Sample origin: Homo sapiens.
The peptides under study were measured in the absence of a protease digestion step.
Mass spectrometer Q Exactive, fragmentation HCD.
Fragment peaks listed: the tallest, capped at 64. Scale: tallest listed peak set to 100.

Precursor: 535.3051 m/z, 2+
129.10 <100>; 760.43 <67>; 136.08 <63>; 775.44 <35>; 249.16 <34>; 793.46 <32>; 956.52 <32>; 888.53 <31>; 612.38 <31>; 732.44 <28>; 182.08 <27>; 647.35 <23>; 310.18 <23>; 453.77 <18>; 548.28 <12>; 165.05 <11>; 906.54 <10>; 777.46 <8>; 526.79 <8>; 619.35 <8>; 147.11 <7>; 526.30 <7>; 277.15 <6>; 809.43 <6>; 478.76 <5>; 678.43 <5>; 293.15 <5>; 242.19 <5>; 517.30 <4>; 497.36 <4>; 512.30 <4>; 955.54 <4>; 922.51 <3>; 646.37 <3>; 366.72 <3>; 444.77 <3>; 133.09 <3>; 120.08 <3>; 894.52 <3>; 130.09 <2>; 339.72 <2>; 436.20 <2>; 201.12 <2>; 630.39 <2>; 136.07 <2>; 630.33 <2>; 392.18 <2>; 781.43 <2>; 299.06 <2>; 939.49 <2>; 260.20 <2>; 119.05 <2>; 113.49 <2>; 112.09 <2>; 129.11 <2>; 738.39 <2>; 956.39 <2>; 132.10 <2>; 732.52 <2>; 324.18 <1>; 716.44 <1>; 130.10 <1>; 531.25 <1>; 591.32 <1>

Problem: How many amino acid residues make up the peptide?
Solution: Its length is 8 residues.

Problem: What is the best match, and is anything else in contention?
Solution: LYDRVLKY
Probability: 99%
Also possible: none in contention

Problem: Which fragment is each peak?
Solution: 112.09 immonium R-NH3 | 136.08 immonium Y | 182.08 y(1) | 242.19 int(LK) | 249.16 a(2) | 277.15 b(2) | 293.15 y(2)-NH3 | 310.18 y(2) | 324.18 b(5)^2 | 339.72 y(5)^2 | 392.18 b(3) | 444.77 b(7)^2 | 478.76 y(7)^2 | 497.36 int(RVLK) | 526.30 precursor-H2O^2 | 526.79 precursor-NH3^2 | 531.25 b(4)-NH3 | 548.28 b(4) | 619.35 a(5) | 630.33 b(5)-NH3 | 647.35 b(5) | 678.43 y(5) | 732.44 a(6) | 760.43 b(6) | 775.44 y(6)-H2O | 793.46 y(6) | 888.53 b(7) | 939.49 y(7)-NH3 | 956.52 y(7)

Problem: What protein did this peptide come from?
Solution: Signal recognition particle subunit SRP68 (SRP68, Q9UHB9), residues 485 to 492.